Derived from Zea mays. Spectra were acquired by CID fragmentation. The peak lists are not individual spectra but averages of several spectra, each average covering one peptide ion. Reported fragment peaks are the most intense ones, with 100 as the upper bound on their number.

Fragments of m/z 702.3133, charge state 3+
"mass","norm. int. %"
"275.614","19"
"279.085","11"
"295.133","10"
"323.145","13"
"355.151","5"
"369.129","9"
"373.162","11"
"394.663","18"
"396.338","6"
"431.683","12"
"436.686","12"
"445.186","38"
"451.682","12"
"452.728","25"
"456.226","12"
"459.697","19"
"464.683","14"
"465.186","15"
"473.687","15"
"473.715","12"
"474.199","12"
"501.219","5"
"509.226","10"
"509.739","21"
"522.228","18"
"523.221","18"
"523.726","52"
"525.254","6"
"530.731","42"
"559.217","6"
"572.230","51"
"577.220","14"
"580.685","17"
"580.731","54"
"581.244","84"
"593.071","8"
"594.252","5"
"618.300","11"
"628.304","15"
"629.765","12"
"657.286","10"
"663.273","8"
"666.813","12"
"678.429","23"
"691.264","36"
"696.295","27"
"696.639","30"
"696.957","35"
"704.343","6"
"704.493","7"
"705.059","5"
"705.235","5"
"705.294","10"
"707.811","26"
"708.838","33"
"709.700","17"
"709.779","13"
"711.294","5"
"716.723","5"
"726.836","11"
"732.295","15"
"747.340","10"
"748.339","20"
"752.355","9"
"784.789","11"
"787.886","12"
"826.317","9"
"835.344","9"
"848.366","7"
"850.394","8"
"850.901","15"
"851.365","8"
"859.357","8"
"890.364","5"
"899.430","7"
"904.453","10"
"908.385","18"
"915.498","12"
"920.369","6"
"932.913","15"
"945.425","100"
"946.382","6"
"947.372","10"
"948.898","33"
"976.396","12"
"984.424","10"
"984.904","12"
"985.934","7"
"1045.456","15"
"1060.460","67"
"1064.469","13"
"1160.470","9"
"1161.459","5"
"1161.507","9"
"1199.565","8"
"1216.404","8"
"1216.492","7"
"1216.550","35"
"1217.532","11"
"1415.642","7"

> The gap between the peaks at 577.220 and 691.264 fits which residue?
The peaks are 114.044 apart, matching asparagine (N) with residue mass 114.043.

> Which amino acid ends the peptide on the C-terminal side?
Arginine (R).

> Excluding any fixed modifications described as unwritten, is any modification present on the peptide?
Yes, it bears carbamidomethylation on C3.

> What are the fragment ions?
- y4, 618.300
- y5, 747.340
- y6, 848.366
- y7, 945.425
- y8, 1060.460
- y8^2, 530.731
- y10, 1216.550
- y12^2, 707.811
- y16^2, 948.898
- y17^2, 984.424
- b3, 369.129
- b5, 577.220
- b6, 691.264
- b7^2, 394.663
- b8^2, 445.186
- b9, 946.382
- b9^2, 473.687
- b10, 1045.456
- b10^2, 523.221
- b11, 1160.470
- b11^2, 580.731
- y8-17^2, 522.228
- b5-18, 559.217
- b9-18^2, 464.683
- b9-17^2, 465.186
- b11-17^2, 572.230
- a6, 663.273
- parent-18^3, 696.295
- parent-17^3, 696.639
- internal AHN, 323.145
- internal TGVD, 373.162
- b11+i, 1161.459

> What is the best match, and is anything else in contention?
HAC(+57.02)AHNPTGVDPTEEQWR - 99%

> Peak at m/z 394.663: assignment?
m/z 394.663 = b7^2; the first 7 residues (HACAHNP), charge 2+.